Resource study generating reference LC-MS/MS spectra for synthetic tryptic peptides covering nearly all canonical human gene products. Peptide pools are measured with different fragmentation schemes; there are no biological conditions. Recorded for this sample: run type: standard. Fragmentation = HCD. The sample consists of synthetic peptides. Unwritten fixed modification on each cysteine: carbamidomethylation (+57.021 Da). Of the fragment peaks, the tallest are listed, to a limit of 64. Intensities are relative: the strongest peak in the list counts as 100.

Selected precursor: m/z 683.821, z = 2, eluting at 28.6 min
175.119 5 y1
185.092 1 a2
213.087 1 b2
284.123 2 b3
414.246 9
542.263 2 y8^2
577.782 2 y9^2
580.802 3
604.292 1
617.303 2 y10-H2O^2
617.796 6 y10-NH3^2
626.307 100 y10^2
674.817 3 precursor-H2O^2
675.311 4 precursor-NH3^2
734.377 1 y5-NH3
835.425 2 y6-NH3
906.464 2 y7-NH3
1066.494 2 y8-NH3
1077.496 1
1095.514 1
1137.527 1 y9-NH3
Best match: DPACATFCLRR
Posterior probability: 90%
Modifications: only the fixed ones; Molecular formula: C56H91N19O17S2; Theoretical neutral mass: 1365.6282 Da; Cleavages seen: 4 of 10